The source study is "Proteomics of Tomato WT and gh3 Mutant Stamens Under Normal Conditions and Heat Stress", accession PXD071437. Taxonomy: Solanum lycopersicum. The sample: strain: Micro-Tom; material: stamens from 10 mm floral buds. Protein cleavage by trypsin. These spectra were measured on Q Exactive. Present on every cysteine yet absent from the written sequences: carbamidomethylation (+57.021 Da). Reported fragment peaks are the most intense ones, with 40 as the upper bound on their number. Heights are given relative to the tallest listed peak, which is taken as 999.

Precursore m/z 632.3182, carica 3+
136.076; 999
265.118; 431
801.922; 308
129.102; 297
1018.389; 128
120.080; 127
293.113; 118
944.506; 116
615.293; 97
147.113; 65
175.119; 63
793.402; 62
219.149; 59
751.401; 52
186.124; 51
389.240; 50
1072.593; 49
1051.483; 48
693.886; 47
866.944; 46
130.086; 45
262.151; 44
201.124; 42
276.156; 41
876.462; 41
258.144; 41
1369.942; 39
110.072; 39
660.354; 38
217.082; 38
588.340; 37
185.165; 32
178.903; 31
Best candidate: YETDEGKKDIQAQLEK
ID confidence: confident
PTMs: none | Precursor mass error: +0.4 ppm | Cleavages seen: 9 of 15 | Order taken from the database: Y1-E2, E5-K7, D9-Q11, A12-Q13
Marked peaks: 129.102 = y_1-H2O, 130.086 = y_1-NH3, 136.076 = Imm-Y, 147.113 = y_1, 186.124 = GK internal, 217.082 = TD internal, 258.144 = y_2-H2O, 265.118 = a_2, 276.156 = y_2, 293.113 = b_2, 389.240 = y_3, 588.340 = y_5, 693.886 = y_12++, 751.401 = y_13++, 793.402 = y_14-NH3++, 801.922 = y_14++, 944.506 = y_8, 1072.593 = y_9